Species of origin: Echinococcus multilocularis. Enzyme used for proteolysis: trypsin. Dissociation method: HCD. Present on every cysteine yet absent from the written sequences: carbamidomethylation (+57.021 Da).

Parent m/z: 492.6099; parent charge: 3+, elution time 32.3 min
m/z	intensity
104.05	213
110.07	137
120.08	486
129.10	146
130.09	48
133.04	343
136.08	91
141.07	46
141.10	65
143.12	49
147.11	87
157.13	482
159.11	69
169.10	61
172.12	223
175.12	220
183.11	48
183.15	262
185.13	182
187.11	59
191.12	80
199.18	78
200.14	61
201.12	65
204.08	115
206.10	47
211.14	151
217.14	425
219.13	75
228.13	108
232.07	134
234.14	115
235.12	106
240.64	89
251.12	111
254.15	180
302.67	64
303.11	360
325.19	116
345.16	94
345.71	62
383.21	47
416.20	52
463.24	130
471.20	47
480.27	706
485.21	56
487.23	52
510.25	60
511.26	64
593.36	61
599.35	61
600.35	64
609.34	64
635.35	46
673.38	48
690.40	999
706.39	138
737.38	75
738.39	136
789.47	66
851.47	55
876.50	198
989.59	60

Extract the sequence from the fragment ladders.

The uncharged mass of the precursor at m/z 492.6099 (3+) is 1474.808 Da.

y ions read from the C-terminal end; the starting point is water plus a proton (19.018):
y1 175.12: +156.10 = R
y3 383.21: +208.09 = a gap (could be A + H, in either order)
y4 480.27: +97.06 = P
y5 593.36: +113.09 = L/I
y6 690.40: +97.04 = P
y7 789.47: +99.07 = V
y8 876.50: +87.03 = S
y9 989.59: +113.09 = L/I
Step from the final y ion to the whole peptide (MH+): 486.23 = an unread stretch

Starting from a proton (1.007), the b series reads from the N-terminus:
b2 185.13: +184.12 = a gap (could be A + L/I, in either order)
b3 345.16: +160.03 = C(+57.02)
b4 416.20: +71.04 = A
b5 487.23: +71.03 = A

What the steps support is [184.12 Da]CAALSVPLP[208.09 Da]R; they leave the rest open. Leu and Ile weigh the same, so both are written L.

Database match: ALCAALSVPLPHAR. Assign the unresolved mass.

184.12 = AL (calculated 184.121)
208.09 = HA (calculated 208.096)
Whole peptide: calculated 1474.808 Da, measured 1474.808.

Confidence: 0.99
Peak assignments: 110.07 is immonium H, 133.04 is immonium C(cam), 157.13 is a2, 175.12 is y1, 185.13 is b2, 240.64 is y4²⁺, 303.11 is int(CAA), 345.16 is b3, 345.71 is y6²⁺, 383.21 is y3, 416.20 is b4, 463.24 is y4-NH3, 480.27 is y4, 487.23 is b5, 593.36 is y5, 673.38 is y6-NH3, 690.40 is y6, 789.47 is y7, 876.50 is y8, 989.59 is y9